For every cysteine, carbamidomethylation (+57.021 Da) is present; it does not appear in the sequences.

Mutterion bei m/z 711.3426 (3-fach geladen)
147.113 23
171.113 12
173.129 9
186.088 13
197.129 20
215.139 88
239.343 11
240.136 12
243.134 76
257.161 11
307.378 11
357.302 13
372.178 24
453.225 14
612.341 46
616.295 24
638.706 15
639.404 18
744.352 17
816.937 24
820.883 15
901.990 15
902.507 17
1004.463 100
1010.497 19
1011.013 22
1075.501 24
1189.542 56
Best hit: LEELSDQKNAPYQYMFR
Reliability: almost certain, 99%
Chemical formula: C95H142N24O30S
Bonds covered: 8 of 16
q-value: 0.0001
Species: Mus musculus
Observed mass: 2131.006 Da
Order not fixed by the main ion series: L1-E2, L4-K8, P11-Y12, M15-R17
Fragment matches: 186.088 is int NA, 215.139 is a2, 243.134 is b2, 257.161 is int QK, 372.178 is b3, 453.225 is y3, 616.295 is y4, 744.352 is y5, 1004.463 is y7, 1075.501 is y8, 1189.542 is y9

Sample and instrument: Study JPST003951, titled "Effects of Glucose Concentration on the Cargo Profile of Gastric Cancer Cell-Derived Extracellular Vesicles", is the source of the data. Sample source (organism): Mus musculus. Sample details: strain: GAN-KP gastric cancer cells; material: extracellular vesicles from conditioned medium. Digestion was done with trypsin. Spectrometer: Q Exactive.